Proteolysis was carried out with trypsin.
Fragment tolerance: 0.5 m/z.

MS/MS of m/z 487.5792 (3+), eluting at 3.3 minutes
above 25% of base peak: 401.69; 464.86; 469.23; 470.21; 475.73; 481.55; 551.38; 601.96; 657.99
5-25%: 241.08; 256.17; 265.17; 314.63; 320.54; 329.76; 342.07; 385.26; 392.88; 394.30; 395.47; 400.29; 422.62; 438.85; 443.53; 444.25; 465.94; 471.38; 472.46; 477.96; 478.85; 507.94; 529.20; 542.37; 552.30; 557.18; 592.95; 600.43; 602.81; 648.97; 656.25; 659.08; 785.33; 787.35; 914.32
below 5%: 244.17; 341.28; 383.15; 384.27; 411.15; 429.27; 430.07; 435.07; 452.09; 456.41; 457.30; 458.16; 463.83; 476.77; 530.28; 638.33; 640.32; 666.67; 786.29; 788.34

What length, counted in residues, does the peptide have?
It contains 12 residues.

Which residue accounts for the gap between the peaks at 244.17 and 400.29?
Measured gap 156.12 versus residue mass 156.10: a match to arginine (R).

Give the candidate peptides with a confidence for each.
EETSKVEEERPK
Estimated confidence: confident, 99%

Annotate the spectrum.
244.17,y2
400.29,y3
529.20,y4
265.17,y4^2
329.76,y5^2
787.35,y6
394.30,y6^2
443.53,y7^2
507.94,y8^2
551.38,y9^2
601.96,y10^2
401.69,y10^3
657.99,b11^2
640.32,y5-18
241.08,b2-18
656.25,b6-18
600.43,b10-18^2
481.55,parent-18^3
530.28,y4 iso1
788.34,y6 iso1

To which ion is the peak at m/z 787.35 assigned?
m/z 787.35 corresponds to y6, i.e. the last 6 residues (EEERPK), charge 1+.

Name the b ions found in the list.
b11.

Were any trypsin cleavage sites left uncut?
1, namely after K5.

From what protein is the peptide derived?
Eukaryotic initiation factor 4B (eIF4B, Q7PLL3), residues 264 to 275.